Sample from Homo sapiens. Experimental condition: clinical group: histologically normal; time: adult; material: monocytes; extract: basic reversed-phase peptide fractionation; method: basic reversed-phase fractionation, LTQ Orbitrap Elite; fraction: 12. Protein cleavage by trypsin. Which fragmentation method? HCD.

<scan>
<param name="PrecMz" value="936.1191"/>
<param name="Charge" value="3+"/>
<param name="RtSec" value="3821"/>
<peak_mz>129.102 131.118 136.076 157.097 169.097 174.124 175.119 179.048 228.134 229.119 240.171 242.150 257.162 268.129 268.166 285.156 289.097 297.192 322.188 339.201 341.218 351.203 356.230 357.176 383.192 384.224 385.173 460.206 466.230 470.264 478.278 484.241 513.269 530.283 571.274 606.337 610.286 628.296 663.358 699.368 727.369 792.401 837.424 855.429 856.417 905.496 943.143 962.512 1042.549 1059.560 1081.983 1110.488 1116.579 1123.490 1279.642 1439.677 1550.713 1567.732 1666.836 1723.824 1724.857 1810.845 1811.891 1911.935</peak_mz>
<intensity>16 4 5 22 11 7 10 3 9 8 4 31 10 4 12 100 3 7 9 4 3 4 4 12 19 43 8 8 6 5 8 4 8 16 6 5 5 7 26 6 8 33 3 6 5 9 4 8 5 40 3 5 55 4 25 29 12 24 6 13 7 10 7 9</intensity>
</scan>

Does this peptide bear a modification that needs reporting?
Modified: yes (carbamylation on the N-terminus and carbamidomethylation on C14).

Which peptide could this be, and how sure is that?
[Carbamyl]-LQVEPAVDTSGVQC[Carbamidomethyl]YGPGIEGQGVFR - very high

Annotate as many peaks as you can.
129.102 a1, 136.076 Imm-Y, 157.097 b1, 169.097 int PA, 175.119 y1, 228.134 int QV, 229.119 int VE, 257.162 a2, 268.129 b2-17, 268.166 int PAV, 285.156 b2, 289.097 int QC[Carbamidomethyl], 322.188 y2, 356.230 a3, 357.176 int QVE, 383.192 int PAVD, 384.224 b3, 478.278 y4, 484.241 int PAVDT, 513.269 b4, 530.283 y10^2, 571.274 int PAVDTS, 606.337 y5, 663.358 y6, 792.401 y7, 962.512 y9, 1059.560 y10, 1116.579 y11, 1279.642 y12, 1439.677 y13, 1550.713 y14-17, 1567.732 y14, 1723.824 y16, 1810.845 y17

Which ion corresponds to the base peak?
Assignment for m/z 285.156: b2, i.e. the first 2 residues (LQ), charge 1+.

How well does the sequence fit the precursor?
The computed m/z is 936.1203; the error is therefore -1.3 ppm.

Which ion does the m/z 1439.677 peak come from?
m/z 1439.677 is y13: the last 13 residues (CYGPGIEGQGVFR), charge 1+.

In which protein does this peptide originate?
Filamin-A (FLNA, P21333), residues 1247 to 1272.